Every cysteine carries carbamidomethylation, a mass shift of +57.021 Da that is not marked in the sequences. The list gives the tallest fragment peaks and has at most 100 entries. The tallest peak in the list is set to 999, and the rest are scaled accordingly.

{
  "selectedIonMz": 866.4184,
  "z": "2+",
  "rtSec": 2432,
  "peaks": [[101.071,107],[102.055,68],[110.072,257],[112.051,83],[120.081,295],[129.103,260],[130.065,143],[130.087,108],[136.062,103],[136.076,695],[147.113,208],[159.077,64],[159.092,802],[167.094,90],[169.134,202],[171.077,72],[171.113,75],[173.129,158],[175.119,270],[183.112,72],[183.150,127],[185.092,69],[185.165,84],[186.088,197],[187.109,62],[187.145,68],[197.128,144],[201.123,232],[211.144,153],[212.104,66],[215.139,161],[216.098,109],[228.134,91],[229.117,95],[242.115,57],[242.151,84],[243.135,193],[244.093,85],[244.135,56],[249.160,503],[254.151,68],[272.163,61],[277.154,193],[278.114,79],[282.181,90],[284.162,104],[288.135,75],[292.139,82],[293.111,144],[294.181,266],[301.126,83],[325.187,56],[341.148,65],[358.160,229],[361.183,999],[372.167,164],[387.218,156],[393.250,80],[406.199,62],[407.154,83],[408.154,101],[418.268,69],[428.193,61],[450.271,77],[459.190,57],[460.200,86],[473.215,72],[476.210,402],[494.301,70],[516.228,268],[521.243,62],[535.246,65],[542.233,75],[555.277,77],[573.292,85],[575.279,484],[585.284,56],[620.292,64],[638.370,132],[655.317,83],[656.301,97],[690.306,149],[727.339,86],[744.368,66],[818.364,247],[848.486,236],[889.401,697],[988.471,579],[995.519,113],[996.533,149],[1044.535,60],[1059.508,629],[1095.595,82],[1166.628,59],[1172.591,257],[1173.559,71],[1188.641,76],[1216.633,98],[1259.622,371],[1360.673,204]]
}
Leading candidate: ANWTSLAVAQDVN[Deamidated]GER (prob. 99%)
Mods: deamidation on N13 | Share of listed intensity explained: 49% | Source protein: N-terminal acetyltransferase A complex subunit NAT1 (NAT1, P12945) | Protein positions: 160-175 | Organism: Saccharomyces cerevisiae | Precursor neutral mass: 1730.822 Da
Peak assignments:
175.119 y1+
361.183 y3+
476.210 y4+
575.279 y5+
690.306 y6+
818.364 y7+
889.401 y8+
988.471 y9+
1059.508 y10+
1172.591 y11+
1259.622 y12+
1360.673 y13+
186.088 b2+
372.167 b3+
473.215 b4+
744.368 b7+
542.233 b5-H2O+
655.317 b6-H2O+
656.301 b6-NH3+
727.339 b7-NH3+
171.113 int AV
173.129 int SL-CO
183.112 int SL-H2O
201.123 int SL
216.098 int QD-CO
242.151 int AVA
244.093 int QD
254.151 int SLA-H2O
272.163 int SLA
288.135 int WT
101.071 imm Q
102.055 imm E
159.092 imm W

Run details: The sample originates from Saccharomyces cerevisiae. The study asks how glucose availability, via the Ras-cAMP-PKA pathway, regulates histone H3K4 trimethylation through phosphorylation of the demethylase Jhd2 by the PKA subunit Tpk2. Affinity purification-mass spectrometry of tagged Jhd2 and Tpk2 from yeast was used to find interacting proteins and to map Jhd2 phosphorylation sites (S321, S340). Protein cleavage by trypsin. Data were collected with HCD fragmentation on Q Exactive HF.